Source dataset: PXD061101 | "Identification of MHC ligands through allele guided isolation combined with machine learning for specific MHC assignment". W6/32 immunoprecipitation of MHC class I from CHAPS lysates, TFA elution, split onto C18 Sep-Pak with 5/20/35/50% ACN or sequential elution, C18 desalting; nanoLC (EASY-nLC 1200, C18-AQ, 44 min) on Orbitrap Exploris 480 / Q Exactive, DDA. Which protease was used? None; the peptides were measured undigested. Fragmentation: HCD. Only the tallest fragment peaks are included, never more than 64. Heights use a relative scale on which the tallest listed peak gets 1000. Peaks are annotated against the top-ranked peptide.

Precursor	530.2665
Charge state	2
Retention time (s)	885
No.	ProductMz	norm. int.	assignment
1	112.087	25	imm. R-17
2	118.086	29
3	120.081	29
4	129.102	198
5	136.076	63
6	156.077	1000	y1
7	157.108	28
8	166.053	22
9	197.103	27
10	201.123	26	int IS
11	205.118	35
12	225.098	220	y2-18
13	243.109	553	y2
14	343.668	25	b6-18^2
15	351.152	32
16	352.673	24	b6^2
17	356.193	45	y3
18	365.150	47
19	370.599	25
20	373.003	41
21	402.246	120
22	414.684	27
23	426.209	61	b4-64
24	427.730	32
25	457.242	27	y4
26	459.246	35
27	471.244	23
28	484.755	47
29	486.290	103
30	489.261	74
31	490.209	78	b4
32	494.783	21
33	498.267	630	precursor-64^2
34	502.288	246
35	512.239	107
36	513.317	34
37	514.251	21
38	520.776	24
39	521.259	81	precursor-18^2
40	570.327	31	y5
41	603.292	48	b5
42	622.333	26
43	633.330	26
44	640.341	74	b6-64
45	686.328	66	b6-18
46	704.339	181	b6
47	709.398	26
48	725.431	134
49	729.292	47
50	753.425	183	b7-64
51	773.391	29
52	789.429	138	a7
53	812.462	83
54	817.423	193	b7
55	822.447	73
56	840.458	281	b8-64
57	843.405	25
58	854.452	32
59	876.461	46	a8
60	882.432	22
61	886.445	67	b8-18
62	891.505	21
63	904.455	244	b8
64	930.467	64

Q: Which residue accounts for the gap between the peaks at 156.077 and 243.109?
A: For a gap of 87.032, the match is serine (S), with residue mass 87.032.

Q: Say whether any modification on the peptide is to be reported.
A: Yes; oxidation on M2.

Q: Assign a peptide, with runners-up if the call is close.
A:
1) RM[+15.9949]ADLTISH [99%]

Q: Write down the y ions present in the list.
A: y1, y2, y3, y4 and y5.

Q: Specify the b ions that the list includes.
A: b4, b5, b6, b7 and b8.

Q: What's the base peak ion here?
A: The ion at m/z 156.077 is y1, corresponding to the last residue (H), charge 1+.

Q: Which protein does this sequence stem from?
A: Lysine-specific demethylase 6B (KDM6B, O15054), residues 1129 to 1137.